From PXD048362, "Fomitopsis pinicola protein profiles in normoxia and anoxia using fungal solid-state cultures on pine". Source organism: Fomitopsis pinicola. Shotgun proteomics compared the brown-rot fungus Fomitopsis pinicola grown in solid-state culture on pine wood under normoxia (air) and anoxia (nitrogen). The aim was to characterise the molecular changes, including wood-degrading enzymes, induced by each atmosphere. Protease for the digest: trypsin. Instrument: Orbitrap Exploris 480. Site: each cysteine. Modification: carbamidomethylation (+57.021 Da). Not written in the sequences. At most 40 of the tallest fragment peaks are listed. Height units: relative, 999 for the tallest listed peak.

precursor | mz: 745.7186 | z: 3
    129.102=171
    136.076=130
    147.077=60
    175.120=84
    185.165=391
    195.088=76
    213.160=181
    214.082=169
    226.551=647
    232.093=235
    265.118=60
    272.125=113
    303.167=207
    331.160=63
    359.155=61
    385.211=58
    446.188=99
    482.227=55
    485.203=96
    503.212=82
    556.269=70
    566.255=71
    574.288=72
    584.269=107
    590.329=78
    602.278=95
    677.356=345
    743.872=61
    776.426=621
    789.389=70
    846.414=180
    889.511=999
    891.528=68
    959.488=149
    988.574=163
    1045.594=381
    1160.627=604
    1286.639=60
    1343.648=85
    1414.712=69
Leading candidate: VIYTSSVAAGNGGVIGPHYASSK (90%)
PTMs: none; Elemental formula: C99H155N27O32; Theoretical neutral mass: 2234.1331 Da; Intensity explained: 23%; Bond coverage: 7 of 22; Observed mass: 2234.134 Da
Fragment annotation:
129.102  y1-H2O
136.076  imm(Y)
185.165  a2
213.160  b2
303.167  y3-H2O
789.389  y7
846.414  y8
959.488  y9
1286.639  y13
1343.648  y14
1414.712  y15
Likely interfering peptide: SSGVDGVIVSNTTVR [z=2] - y1 175.120, b3 232.093, b4 331.160, b5 446.188, b6 503.212, y5 590.329, b7 602.278, y6 677.356, y7 776.426, y8 889.511, y9 988.574, y10 1045.594, y11 1160.627